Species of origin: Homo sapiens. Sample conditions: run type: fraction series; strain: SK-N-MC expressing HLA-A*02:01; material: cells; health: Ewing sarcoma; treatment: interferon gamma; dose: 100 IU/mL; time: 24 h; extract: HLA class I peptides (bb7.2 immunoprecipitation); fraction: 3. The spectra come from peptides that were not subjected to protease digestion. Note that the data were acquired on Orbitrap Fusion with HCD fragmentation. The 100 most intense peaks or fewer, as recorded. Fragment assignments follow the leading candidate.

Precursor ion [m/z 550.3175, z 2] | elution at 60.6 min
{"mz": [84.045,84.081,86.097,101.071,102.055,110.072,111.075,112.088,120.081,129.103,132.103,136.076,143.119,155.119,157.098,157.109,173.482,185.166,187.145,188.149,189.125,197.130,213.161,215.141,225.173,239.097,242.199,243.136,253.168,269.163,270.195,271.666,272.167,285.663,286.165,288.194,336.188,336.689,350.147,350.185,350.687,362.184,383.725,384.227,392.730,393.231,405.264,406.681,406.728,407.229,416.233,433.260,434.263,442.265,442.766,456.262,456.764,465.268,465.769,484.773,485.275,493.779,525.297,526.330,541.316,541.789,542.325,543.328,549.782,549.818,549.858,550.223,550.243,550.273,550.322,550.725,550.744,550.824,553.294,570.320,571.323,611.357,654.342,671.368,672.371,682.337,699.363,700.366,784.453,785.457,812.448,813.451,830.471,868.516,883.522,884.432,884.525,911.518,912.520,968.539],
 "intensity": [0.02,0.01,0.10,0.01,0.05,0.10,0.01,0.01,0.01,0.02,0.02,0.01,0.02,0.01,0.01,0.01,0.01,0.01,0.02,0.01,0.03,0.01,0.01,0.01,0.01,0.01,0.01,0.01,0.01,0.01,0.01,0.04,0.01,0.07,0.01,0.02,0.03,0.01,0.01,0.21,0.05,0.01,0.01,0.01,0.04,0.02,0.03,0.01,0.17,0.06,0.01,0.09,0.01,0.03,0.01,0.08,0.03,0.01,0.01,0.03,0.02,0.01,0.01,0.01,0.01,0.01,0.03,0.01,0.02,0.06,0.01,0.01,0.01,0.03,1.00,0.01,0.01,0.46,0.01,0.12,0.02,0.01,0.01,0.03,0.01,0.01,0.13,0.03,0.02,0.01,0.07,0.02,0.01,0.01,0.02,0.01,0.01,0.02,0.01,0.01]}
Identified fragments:
132.103	y1
189.125	y2
288.194	y3
270.195	b2
433.260	b3
570.320	b4
285.663	b4^2
699.363	b5
350.185	b5^2
812.448	b6
406.728	b6^2
911.518	b7
456.262	b7^2
968.539	b8
484.773	b8^2
253.168	b2-NH3
416.233	b3-NH3
553.294	b4-NH3
682.337	b5-NH3
242.199	a2
405.264	a3
542.325	a4
671.368	a5
784.453	a6
883.522	a7
541.316	parent-H2O^2
550.322	parent^2
129.103	int. VG-CO
157.098	int. VG
185.166	int. LV-CO
213.161	int. LV
215.141	int. EL-CO
243.136	int. EL
84.045	immonium E-H2O
86.097	immonium L/I
102.055	immonium E
110.072	immonium H
112.088	immonium R-NH3
136.076	immonium Y
111.075	immonium H 13C
286.165	b4^2 13C
350.687	b5^2 13C
407.229	b6^2 13C
434.263	b3 13C
456.764	b7^2 13C
485.275	b8^2 13C
543.328	a4 13C
550.824	parent^2 13C
571.323	b4 13C
672.371	a5 13C
700.366	b5 13C
785.457	a6 13C
813.451	b6 13C
884.525	a7 13C
912.520	b7 13C
Leading candidate: RLYHELVGL
Confidence in the match: almost certain
Competing matches: none found
Intensity explained: 86%
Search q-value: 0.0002
Measured neutral mass: 1098.620 Da
Residues the ladder does not order: R1-L2